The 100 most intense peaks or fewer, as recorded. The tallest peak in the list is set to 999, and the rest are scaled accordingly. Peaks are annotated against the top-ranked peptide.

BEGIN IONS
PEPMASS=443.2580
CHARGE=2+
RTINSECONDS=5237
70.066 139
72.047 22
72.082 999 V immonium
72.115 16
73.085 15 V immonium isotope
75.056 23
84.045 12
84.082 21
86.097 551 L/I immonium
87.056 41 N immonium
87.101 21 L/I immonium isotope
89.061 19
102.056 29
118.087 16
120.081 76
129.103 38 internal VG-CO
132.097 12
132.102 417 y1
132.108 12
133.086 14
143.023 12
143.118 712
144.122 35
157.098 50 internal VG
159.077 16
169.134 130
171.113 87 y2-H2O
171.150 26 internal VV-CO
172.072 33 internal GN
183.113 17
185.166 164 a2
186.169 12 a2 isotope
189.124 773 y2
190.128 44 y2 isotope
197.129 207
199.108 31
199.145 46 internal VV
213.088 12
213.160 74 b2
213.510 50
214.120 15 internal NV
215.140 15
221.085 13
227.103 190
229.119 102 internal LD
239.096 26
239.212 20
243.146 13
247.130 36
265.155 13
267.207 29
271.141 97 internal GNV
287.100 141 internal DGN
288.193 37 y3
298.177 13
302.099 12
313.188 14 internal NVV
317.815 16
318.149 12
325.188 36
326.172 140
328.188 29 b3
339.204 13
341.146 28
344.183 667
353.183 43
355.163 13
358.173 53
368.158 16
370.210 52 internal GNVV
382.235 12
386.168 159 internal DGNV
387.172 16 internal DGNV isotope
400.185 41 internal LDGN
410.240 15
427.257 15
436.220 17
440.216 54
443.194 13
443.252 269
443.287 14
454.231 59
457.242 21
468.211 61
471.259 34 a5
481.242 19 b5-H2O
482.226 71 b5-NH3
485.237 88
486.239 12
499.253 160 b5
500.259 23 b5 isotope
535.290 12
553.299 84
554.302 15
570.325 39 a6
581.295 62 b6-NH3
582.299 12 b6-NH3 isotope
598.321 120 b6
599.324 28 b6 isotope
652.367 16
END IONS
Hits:
1) VLDGNVVGI: firm
Mods: none | Elemental formula: C39H68N10O13 | Mass error: +5.3 ppm | Explained intensity: 55% | Protein's organism: Homo sapiens

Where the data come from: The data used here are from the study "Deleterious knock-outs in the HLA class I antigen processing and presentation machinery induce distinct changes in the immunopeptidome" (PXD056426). The sample originates from Homo sapiens. HLA-I complexes immunoprecipitated with cross-linked W6/32 antibody from 10^8 cells, C18 desalting, iRT spike-in; Easy-nLC 1200 with 450 mm C18 column, 120 min gradient, Q Exactive HF-X, DDA Top20 and DIA. Experimental condition: strain: HAP1; material: cultured cells; extract: HLA class I immunopeptides (W6/32 immunoprecipitation). Digestion enzyme: none used. Fragment ions were generated by HCD.